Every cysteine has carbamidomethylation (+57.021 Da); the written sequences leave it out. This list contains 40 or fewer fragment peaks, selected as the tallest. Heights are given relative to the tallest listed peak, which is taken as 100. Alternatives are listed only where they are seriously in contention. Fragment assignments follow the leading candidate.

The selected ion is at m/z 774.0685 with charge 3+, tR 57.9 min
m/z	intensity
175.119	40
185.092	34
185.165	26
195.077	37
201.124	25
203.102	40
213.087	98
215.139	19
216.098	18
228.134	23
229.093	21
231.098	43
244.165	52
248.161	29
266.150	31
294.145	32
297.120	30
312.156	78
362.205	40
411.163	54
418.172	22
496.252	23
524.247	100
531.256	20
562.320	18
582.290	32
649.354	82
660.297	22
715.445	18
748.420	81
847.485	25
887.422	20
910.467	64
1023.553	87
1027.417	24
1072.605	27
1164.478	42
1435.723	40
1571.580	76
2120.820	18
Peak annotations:
* 203.10 = a2
* 213.09 = b2-H2O
* 231.10 = b2
* 248.16 = y2
* 312.16 = b3-H2O
* 362.21 = y3
* 562.32 = y5
* 649.35 = y6
* 748.42 = y7
* 847.49 = y8
* 1072.61 = y10-H2O
* 1435.72 = y13
Best hit: ETVLNNTLEESDKVVSSLNTK
How sure: probable, 90%
Other candidates: nothing close
Mods: none; Error: +1.3 ppm; Bonds covered: 8 of 20; Observed mass: 2319.184 Da; Order not shown by the fragments: E1-T2, V3-L8, E9-K13, S17-L18, T20-K21

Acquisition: The biological source of the sample is Schistosoma mansoni. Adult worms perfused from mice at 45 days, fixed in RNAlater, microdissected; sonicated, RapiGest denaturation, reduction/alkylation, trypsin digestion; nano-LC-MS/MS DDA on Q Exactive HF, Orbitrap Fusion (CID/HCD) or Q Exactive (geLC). Conditions of this sample: material: esophageal fragment; time: adult, 45 days after mouse infection. The peptides come from proteins digested with trypsin.